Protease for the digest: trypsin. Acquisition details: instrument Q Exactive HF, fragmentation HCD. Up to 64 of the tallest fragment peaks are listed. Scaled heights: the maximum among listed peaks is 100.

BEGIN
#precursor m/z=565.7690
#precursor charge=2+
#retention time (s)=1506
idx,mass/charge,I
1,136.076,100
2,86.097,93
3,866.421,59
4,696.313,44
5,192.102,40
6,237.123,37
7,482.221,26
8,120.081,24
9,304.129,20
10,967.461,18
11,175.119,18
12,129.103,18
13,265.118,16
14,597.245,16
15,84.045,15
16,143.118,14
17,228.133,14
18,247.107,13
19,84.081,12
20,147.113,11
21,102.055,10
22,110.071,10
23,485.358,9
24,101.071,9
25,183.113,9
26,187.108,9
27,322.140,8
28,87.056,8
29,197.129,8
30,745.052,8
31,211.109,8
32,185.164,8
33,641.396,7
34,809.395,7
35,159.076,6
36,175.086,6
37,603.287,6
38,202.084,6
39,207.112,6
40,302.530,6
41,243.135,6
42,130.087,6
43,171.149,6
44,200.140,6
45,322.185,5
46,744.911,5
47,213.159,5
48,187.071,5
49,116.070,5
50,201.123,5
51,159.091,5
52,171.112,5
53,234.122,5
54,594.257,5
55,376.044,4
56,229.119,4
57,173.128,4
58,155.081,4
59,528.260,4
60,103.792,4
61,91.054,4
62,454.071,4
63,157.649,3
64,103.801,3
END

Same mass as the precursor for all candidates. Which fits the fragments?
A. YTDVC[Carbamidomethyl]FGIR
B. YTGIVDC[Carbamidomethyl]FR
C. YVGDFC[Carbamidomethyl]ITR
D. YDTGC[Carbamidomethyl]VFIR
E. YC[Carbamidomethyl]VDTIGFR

Answer: B

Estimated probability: 99%
Fragment ions: 86.097 [imm L/I], 120.081 [imm F], 136.076 [imm Y], 143.118 [internal GI-CO], 159.076 [internal TG], 171.112 [internal GI], 175.119 [y1], 185.164 [internal IV-CO], 213.159 [internal IV], 237.123 [a2], 247.107 [b2-H2O], 265.118 [b2], 304.129 [b3-H2O], 322.140 [b3], 322.185 [y2], 482.221 [y3], 597.245 [y4], 696.313 [y5], 809.395 [y6], 866.421 [y7], 967.461 [y8]